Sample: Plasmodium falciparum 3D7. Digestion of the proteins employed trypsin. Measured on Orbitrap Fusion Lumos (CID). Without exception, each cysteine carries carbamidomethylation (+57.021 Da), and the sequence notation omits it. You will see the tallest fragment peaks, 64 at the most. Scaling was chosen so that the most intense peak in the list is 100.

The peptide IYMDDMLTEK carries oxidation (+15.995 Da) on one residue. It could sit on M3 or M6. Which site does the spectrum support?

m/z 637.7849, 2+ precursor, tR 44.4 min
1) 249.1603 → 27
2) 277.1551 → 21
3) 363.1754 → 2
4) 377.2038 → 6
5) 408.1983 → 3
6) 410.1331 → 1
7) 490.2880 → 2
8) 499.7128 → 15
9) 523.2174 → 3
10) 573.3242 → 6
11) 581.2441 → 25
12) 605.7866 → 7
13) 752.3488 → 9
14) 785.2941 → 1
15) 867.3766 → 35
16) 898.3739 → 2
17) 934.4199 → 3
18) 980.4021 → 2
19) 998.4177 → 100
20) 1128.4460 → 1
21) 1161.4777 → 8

M6 is the site: IYMDDM[+15.9949]LTEK. With the modification on M6 there is a fit to b(4) at 523.2174, y(6) at 752.3488 and y(7) at 867.3766; with it on M3 there is not.

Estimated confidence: 99%
Identified fragments:
- 377.2038: y(3)
- 490.2880: y(4)
- 752.3488: y(6)
- 867.3766: y(7)
- 998.4177: y(8)
- 499.7128: y(8)^2
- 1161.4777: y(9)
- 581.2441: y(9)^2
- 277.1551: b(2)
- 408.1983: b(3)
- 523.2174: b(4)
- 898.3739: b(7)
- 573.3242: y(5)-CH4SO
- 934.4199: y(8)-CH4SO
- 980.4021: y(8)-H2O
- 249.1603: a(2)
- 605.7866: parent-CH4SO^2